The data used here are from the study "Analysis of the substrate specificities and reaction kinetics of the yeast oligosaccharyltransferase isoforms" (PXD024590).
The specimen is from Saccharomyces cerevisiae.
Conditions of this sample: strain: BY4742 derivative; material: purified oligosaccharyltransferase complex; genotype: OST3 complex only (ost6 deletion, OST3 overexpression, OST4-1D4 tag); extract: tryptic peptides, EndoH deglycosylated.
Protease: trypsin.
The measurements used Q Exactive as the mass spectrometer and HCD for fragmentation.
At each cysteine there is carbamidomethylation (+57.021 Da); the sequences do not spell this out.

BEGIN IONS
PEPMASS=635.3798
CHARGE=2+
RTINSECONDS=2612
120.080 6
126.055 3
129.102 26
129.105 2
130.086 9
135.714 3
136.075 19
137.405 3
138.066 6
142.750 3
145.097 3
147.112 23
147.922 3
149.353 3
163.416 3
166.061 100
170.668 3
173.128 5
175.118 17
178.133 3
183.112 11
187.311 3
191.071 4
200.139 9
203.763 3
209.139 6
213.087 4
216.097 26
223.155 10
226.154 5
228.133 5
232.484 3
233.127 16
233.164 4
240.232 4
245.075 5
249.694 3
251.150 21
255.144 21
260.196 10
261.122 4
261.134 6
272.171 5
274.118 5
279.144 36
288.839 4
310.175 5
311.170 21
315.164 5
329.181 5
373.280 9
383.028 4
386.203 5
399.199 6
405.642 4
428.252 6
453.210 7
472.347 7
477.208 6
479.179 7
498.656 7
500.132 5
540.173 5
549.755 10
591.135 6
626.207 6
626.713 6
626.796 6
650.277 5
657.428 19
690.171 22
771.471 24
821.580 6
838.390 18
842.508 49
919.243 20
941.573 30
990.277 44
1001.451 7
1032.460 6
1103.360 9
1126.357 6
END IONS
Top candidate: ISQVANGQVLIK
Confidence in the match: secure, 99%
Runners-up: n/a
Mods: none
Precursor mass error: -0.1 ppm
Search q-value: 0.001
Protein's organism: Saccharomyces cerevisiae
Precursor neutral mass: 1268.745 Da
Residues the ladder does not order: I1-Q3, G7-Q8
Identified fragments: 147.112 [y1] | 260.196 [y2] | 373.280 [y3] | 472.347 [y4] | 657.428 [y6] | 771.471 [y7] | 842.508 [y8] | 941.573 [y9] | 329.181 [b3] | 428.252 [b4] | 129.102 [y1-H2O] | 130.086 [y1-NH3] | 183.112 [b2-H2O] | 311.170 [b3-H2O] | 173.128 [a2] | 315.164 [int SQV] | 386.203 [int SQVA] | 399.199 [int NGQV]